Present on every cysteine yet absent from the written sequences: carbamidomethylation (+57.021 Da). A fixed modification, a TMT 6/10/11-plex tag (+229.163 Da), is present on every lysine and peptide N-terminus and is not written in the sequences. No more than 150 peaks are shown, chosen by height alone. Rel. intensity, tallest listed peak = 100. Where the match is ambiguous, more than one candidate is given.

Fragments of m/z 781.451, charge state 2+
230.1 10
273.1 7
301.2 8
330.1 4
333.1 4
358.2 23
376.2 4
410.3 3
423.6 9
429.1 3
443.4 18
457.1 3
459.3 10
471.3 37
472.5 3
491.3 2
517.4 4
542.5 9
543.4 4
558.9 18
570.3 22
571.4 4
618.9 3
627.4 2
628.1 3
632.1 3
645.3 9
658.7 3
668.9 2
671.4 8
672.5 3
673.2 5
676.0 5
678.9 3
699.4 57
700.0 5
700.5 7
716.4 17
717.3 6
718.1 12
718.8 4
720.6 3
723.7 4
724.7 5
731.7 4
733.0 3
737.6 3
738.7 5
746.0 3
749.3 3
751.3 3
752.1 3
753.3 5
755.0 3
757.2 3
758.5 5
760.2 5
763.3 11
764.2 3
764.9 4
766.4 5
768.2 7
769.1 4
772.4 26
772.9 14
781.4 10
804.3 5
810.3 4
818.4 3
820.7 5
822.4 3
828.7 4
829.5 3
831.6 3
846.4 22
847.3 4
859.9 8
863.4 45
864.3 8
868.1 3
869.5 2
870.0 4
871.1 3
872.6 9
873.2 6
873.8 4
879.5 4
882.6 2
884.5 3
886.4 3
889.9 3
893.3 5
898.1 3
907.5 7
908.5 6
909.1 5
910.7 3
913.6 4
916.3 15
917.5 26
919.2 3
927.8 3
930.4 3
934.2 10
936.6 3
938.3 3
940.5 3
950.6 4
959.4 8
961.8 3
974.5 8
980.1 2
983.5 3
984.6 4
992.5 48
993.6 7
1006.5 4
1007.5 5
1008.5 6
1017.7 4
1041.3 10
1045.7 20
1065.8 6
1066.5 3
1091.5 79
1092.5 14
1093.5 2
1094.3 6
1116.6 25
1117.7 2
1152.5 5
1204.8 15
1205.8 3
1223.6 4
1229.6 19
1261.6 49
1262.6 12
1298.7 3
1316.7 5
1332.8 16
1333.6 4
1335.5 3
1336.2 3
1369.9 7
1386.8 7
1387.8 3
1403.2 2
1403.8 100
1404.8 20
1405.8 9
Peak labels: 333.1 (y3+ +SAR), 645.3 (y6+ +QAL), 716.4 (y7+ +A), 863.4 (y8+ +F), 992.5 (y9+ +E), 1091.5 (y10+ +V), 1204.8 (y11+ +I), 1261.6 (y12+ +G), 301.2 (b1+ +A), 358.2 (b2+ +G), 471.3 (b3+ +I), 570.3 (b4+ +V), 699.4 (b5+ +E), 917.5 (b7+ +FA), 1116.6 (b9+ +QA), 1229.6 (b10+ +L), 1316.7 (b11+ +S), 974.5 (y9-H2O+), 1298.7 (b11-H2O+), 273.1 (a1+), 443.4 (a3+), 671.4 (a5+), 846.4 (b6+ or y8-NH3+), 772.4 (parent-H2O++), 472.5 (b3+ isotope), 571.4 (b4+ isotope), 717.3 (y7+ isotope), 864.3 (y8+ isotope), 993.6 (y9+ isotope), 1092.5 (y10+ isotope), 1117.7 (b9+ isotope), 1205.8 (y11+ isotope), 1262.6 (y12+ isotope)
ID: AGIVEFAQALSAR - very strong
Molecular formula: C67[13C]4H117N18[15N]O20; Calculated monoisotopic mass: 1560.8827 Da; Intensity explained: 48%; Bond coverage: 10 of 12; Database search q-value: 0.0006; Protein match: Bifunctional purine biosynthesis protein PurH (purH, Q8X611); Residues: 18-30; Taxon: Escherichia coli; Measured neutral mass: 1560.887 Da; Residues the ladder does not order: Q8-A9, A12-R13

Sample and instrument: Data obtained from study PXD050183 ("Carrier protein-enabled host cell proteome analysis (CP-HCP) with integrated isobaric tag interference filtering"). Origin (species): Escherichia coli. The digest was prepared with trypsin. The spectra come from Orbitrap Fusion, and fragmentation was by CID. Fragments were measured at unit resolution, so match them within 0.5 m/z.